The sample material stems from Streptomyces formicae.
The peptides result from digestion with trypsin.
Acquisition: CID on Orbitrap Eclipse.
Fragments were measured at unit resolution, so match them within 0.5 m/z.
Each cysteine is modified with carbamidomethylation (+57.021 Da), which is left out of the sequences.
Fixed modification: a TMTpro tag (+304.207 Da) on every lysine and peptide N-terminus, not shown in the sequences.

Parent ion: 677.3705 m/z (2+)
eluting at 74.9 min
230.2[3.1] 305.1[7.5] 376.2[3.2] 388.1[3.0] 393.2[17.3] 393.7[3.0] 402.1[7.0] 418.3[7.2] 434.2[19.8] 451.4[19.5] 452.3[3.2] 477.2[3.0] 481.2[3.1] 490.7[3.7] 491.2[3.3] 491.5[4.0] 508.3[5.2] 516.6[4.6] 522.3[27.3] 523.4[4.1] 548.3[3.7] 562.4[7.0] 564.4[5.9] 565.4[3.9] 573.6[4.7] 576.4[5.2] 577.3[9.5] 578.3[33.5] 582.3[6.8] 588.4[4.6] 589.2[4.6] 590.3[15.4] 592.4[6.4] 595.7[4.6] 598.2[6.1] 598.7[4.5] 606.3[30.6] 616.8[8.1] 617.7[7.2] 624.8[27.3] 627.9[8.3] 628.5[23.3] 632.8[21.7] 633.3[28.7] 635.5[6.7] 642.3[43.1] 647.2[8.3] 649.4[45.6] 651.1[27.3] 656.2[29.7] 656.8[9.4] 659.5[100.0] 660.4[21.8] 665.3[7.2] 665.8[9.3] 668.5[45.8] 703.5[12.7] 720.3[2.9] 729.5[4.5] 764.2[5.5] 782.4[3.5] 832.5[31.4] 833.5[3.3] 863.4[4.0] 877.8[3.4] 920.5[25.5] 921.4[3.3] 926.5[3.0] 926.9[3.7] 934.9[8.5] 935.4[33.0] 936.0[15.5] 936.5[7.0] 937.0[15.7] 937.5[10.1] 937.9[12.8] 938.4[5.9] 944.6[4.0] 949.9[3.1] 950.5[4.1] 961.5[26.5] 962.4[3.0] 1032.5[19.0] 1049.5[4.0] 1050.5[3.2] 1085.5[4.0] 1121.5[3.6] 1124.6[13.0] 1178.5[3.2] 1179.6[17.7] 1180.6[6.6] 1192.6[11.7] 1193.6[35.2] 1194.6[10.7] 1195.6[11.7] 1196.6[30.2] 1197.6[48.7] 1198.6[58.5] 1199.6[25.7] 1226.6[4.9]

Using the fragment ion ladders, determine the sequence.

The precursor, m/z 677.3705 with charge state 2+, has neutral mass 1352.726 Da.

From the C-terminus, the y series, with water plus one proton (19.018) as its origin:
y(n) 393.2: +374.2 = a gap of unknown composition
y(n) 522.3: +129.1 = E
y(n) 863.4: +341.1 = a gap of unknown composition
y(n) 920.5: +57.1 = G
Step from the final y ion to the whole peptide (MH+): 433.2 = E with the terminal +304.21

From a start of one proton (1.007), the b ions read from the N-terminal end:
b1 434.2: +433.2 = E with the terminal +304.21
b(n) 590.3: +156.1 = a gap that fits R, or G + V (order open)
b(n) 703.5: +113.2 = L/I
b(n) 832.5: +129.0 = E
b(n) 961.5: +129.0 = E
b(n) 1032.5: +71.0 = A
b(n) 1179.6: +147.1 = F
What is left from the last b ion to MH+ less water: 156.1 = R

The complement of y 863.4 lies 99.0 from b 590.3: V

The spectrum is assigned to EGVLEEAFR, calculated mass 1352.726 Da. These steps cannot tell L from I.

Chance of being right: 99%
Ions assigned: 305.1: y2-NH3 | 376.2: y3-NH3 | 393.2: y3 | 434.2: b1 | 522.3: y4 | 523.4: y4+i | 562.4: a3 | 590.3: b3 | 633.3: y5-H2O | 668.5: parent-H2O^2 | 703.5: b4 | 832.5: b5 | 833.5: b5+i | 863.4: y7 | 920.5: y8 | 921.4: y8+i | 961.5: b6 | 962.4: b6+i | 1032.5: b7 | 1179.6: b8 | 1180.6: b8+i